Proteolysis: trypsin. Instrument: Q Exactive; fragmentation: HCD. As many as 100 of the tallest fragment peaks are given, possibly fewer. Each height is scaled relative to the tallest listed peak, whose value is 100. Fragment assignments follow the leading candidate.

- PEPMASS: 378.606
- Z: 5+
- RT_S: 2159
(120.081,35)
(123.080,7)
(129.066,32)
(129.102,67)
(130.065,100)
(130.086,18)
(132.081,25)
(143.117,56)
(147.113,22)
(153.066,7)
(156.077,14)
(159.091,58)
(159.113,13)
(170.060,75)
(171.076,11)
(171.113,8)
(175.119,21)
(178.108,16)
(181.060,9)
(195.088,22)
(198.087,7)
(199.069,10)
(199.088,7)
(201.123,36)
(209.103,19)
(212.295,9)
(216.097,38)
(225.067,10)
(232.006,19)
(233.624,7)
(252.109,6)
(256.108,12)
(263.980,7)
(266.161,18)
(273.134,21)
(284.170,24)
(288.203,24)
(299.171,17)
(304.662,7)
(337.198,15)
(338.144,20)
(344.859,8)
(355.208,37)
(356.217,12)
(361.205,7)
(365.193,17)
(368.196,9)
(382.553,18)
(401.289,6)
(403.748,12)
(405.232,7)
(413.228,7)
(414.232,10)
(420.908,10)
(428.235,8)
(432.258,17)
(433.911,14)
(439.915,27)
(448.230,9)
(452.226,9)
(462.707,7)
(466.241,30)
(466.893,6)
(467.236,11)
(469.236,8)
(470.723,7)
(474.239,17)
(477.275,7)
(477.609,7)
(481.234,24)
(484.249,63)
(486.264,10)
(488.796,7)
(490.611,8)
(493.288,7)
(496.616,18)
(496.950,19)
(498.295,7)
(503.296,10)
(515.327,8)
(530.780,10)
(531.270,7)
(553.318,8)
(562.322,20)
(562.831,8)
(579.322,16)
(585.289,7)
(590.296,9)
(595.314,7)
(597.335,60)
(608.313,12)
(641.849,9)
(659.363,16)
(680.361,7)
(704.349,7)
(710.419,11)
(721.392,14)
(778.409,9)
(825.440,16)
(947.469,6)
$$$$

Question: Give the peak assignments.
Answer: y1 (147.113), y2 (284.170), y3 (355.208), y3^2 (178.108), y4 (484.249), y5 (597.335), y5^2 (299.171), y6 (710.419), y7 (825.440), y7^2 (413.228), y8^2 (477.275), y9^3 (356.217), y10^2 (562.322), y11^3 (420.908), y12^2 (659.363), y12^3 (439.915), y13^3 (477.609), y14^3 (496.616), b2 (216.097), b11^2 (590.296), y1-18 (129.102), y1-17 (130.086), y2-18 (266.161), y3-18 (337.198), y4-18 (466.241), y4-18^2 (233.624), y5-18 (579.322), y10-18^2 (553.318), b2-18 (198.087), b2-17 (199.069), int. GHG (252.109), int. EAH (338.144), int. GIGH (365.193), int. GIKD (414.232), immonium W (159.091), y14^3 M+1 (496.950)

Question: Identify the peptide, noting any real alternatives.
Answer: TNWGIGHGIKDILEAHK - 99%

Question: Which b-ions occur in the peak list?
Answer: b2 and b11.

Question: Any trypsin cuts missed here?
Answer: The peptide has 1, after K10.

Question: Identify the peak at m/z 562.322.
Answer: At m/z 562.322 the ion is y10^2, which denotes the last 10 residues (GIKDILEAHK), charge 2+.